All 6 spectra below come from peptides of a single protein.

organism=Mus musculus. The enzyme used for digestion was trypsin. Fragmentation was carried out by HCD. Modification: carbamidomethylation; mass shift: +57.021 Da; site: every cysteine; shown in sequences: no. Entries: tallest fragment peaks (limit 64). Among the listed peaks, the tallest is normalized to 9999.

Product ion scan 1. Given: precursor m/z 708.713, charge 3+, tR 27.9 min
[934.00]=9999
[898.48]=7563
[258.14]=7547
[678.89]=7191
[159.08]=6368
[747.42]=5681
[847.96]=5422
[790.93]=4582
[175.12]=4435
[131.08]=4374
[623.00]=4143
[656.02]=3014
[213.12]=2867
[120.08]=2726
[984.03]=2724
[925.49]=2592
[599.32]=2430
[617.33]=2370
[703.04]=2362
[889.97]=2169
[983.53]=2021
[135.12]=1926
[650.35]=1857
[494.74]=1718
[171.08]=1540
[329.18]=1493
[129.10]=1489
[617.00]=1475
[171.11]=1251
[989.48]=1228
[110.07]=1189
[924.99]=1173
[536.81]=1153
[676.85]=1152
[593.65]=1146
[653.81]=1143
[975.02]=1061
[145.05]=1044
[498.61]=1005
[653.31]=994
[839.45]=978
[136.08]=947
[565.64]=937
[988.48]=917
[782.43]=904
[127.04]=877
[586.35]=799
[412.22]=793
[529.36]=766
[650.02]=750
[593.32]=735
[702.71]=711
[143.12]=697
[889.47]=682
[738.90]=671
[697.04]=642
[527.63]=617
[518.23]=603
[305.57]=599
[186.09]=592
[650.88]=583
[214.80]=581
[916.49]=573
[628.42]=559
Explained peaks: 175.12: y1; 529.36: y4; 628.42: y5; 536.81: y10++; 586.35: y11++; 678.89: y13++; 747.42: y14++; 790.93: y15++; 847.96: y16++; 898.48: y17++; 934.00: y18++; 623.00: y18+++; 983.53: y19++; 656.02: y19+++; 159.08: b2; 258.14: b3; 329.18: b4; 738.90: y14-NH3++; 782.43: y15-NH3++; 839.45: y16-NH3++; 889.47: y17-H2O++; 889.97: y17-NH3++; 924.99: y18-H2O++; 925.49: y18-NH3++; 975.02: y19-NH3++; 412.22: b5-H2O; 131.08: a2; 702.71: parent-H2O+++; 703.04: parent-NH3+++; 143.12: int. AV-CO; 171.11: int. AV; 186.09: int. GQ; 110.07: imm(H); 984.03: y19++ 13C
Sequence: SAVATNSHGQVSTNAAVVVRR (0.99)

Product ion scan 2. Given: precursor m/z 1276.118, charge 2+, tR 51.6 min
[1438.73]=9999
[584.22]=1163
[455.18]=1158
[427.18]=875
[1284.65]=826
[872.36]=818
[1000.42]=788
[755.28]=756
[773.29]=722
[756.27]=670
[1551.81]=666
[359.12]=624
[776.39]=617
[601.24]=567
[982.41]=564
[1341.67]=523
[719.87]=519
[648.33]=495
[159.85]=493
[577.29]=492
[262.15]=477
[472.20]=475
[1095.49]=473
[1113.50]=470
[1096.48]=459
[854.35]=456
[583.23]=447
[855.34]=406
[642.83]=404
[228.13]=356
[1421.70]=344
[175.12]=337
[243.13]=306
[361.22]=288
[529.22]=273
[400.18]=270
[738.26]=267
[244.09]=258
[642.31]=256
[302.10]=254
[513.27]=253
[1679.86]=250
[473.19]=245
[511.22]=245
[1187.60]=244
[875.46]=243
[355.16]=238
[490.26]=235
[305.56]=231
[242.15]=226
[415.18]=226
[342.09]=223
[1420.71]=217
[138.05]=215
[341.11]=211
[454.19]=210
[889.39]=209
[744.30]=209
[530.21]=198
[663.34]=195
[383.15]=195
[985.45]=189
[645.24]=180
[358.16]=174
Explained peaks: 175.12: y1; 262.15: y2; 361.22: y3; 490.26: y4; 577.29: y5; 648.33: y6; 776.39: y7; 875.46: y8; 1187.60: y11; 1284.65: y12; 642.83: y12++; 1341.67: y13; 1438.73: y14; 719.87: y14++; 1551.81: y15; 1679.86: y16; 244.09: b2; 359.12: b3; 472.20: b4; 601.24: b5; 773.29: b7; 872.36: b8; 1000.42: b9; 1113.50: b10; 1420.71: y14-H2O; 1421.70: y14-NH3; 341.11: b3-H2O; 342.09: b3-NH3; 454.19: b4-H2O; 455.18: b4-NH3; 583.23: b5-H2O; 584.22: b5-NH3; 755.28: b7-H2O; 756.27: b7-NH3; 854.35: b8-H2O; 855.34: b8-NH3; 982.41: b9-H2O; 1095.49: b10-H2O; 1096.48: b10-NH3; 228.13: int. VQ; 242.15: int. QI; 243.13: int. LE; 302.10: int. EGD; 358.16: int. DLE; 400.18: int. GDVQ; 415.18: int. DLEG; 473.19: int. DDLE
Sequence: QDDLEGDVQIPGPPTNVQASEVSR (0.99)

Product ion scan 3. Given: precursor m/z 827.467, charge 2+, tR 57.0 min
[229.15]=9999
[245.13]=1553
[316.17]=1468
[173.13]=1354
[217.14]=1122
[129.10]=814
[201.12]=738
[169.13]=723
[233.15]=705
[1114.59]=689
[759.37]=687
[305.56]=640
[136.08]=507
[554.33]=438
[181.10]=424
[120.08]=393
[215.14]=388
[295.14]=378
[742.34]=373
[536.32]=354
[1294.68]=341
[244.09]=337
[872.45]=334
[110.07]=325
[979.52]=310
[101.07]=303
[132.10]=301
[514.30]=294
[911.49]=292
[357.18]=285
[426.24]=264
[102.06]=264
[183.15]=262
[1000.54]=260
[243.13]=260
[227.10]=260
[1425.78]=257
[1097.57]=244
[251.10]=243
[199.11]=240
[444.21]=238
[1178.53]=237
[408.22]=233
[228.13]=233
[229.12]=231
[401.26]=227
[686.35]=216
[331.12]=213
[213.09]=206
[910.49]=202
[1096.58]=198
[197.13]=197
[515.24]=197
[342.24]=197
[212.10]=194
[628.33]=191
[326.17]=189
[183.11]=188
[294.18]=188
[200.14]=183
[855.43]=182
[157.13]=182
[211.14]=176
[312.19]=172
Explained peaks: 132.10: y1; 229.15: y2; 342.24: y3; 245.13: b2; 316.17: b3; 759.37: b7; 872.45: b8; 1114.59: b10; 1425.78: b13; 211.14: y2-H2O; 742.34: b7-NH3; 855.43: b8-NH3; 1096.58: b10-H2O; 1097.57: b10-NH3; 1294.68: b12-H2O; 217.14: a2; 173.13: int. LS-CO; 181.10: int. PT-H2O; 183.11: int. LS-H2O; 197.13: int. TI-H2O; 199.11: int. PT; 201.12: int. LS; 212.10: int. NP; 215.14: int. TI; 243.13: int. EI; 244.09: int. NE; 294.18: int. PTI-H2O; 312.19: int. PTI; 331.12: int. SNE; 357.18: int. NEI; 426.24: int. NPTI; 444.21: int. LSNE; 102.06: imm(E)
Sequence: LMALSNEIKNPTIPL (0.99)

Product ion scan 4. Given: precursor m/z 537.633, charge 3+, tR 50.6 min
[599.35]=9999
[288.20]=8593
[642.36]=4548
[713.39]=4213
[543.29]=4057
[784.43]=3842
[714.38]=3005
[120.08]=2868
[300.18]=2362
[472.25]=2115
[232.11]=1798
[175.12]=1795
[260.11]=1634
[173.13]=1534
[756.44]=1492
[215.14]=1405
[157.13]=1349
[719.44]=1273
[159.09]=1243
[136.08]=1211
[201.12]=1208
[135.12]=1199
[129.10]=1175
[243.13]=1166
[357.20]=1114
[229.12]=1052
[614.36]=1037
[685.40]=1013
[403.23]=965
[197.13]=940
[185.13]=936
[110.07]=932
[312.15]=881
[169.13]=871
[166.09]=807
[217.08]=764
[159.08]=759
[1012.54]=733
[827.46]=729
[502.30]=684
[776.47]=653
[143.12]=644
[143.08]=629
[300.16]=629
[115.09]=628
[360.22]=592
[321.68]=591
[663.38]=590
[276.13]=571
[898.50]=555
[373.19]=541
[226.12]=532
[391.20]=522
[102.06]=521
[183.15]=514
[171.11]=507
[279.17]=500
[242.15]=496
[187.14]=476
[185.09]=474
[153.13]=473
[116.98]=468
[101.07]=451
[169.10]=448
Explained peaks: 175.12: y1; 288.20: y2; 403.23: y3; 502.30: y4; 599.35: y5; 300.18: y5++; 714.38: y6; 827.46: y7; 898.50: y8; 472.25: b4; 543.29: b5; 642.36: b6; 321.68: b6++; 713.39: b7; 357.20: b7++; 784.43: b8; 1012.54: b10; 614.36: a6; 685.40: a7; 756.44: a8; 115.09: int. AA-CO; 143.08: int. AA; 143.12: int. AV-CO; 157.13: int. AL-CO; 169.13: int. PV-CO; 171.11: int. AV; 173.13: int. IS-CO; 185.13: int. AL; 197.13: int. PV; 201.12: int. IS; 229.12: int. LD; 242.15: int. AVA; 300.16: int. ALD; 312.15: int. DPV
Sequence: RISDAVAALDPVDLR (0.99)

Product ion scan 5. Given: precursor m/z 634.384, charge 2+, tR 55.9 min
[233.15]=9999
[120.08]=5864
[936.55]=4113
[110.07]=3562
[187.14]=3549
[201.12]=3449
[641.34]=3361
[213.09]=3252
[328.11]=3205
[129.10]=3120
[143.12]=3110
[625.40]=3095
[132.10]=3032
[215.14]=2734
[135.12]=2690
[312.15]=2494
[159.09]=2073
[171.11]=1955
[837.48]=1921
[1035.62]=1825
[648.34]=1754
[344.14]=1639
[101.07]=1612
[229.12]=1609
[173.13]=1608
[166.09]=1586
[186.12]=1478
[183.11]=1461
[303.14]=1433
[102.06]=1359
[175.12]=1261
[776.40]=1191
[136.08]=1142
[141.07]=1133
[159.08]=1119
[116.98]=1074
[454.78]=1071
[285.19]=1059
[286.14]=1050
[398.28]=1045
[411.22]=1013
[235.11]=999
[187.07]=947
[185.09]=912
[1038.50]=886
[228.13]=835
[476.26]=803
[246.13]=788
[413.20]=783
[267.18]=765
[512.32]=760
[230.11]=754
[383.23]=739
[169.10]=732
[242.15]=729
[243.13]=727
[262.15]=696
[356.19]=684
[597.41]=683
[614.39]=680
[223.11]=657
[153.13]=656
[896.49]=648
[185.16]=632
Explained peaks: 132.10: y1; 233.15: y2; 186.12: b2; 285.19: b3; 398.28: b4; 512.32: b6; 625.40: b7; 837.48: b9; 936.55: b10; 1035.62: b11; 215.14: y2-H2O; 169.10: b2-NH3; 267.18: b3-H2O; 597.41: a7; 228.13: int. IGG; 312.15: int. PDV; 411.22: int. PDVV
Sequence: GKVIGGLPDVVTI (0.99)

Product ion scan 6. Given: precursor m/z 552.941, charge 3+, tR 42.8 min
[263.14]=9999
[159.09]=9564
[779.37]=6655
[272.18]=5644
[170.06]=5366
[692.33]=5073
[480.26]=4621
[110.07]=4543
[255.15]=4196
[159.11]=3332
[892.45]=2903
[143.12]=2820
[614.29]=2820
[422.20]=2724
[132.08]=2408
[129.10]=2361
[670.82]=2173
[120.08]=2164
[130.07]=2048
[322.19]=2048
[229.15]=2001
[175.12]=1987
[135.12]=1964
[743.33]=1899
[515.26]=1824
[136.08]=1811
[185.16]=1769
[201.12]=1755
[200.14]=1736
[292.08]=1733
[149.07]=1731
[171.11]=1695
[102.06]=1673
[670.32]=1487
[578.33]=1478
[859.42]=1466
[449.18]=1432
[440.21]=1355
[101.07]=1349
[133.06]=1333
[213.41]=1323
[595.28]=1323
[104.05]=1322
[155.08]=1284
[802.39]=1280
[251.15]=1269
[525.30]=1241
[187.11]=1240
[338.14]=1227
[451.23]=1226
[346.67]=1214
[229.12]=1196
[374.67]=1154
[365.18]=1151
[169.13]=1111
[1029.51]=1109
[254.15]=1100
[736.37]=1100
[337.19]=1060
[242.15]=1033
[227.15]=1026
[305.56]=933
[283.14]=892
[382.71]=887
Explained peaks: 175.12: y1; 322.19: y2; 480.26: y4; 595.28: y5; 692.33: y6; 346.67: y6++; 779.37: y7; 892.45: y8; 1029.51: y9; 515.26: y9++; 670.32: y12-H2O++; 670.82: y12-NH3++; 374.67: b6-NH3++; 272.18: a2; 338.14: int. AEH; 101.07: imm(Q); 102.06: imm(E); 110.07: imm(H); 120.08: imm(F); 159.09: imm(W)
Sequence: WLQAEHLSPDASFR (0.99)

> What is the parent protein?
Myomesin 2 (Myom2, Q14BI5).

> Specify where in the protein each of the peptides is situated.
SAVATNSHGQVSTNAAVVVRR (228-248), RISDAVAALDPVDLR (470-484), QDDLEGDVQIPGPPTNVQASEVSR (501-524), LMALSNEIKNPTIPL (1004-1018), WLQAEHLSPDASFR (1035-1048), GKVIGGLPDVVTI (1344-1356).

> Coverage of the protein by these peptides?
102 of the 1463 residues, or 7%.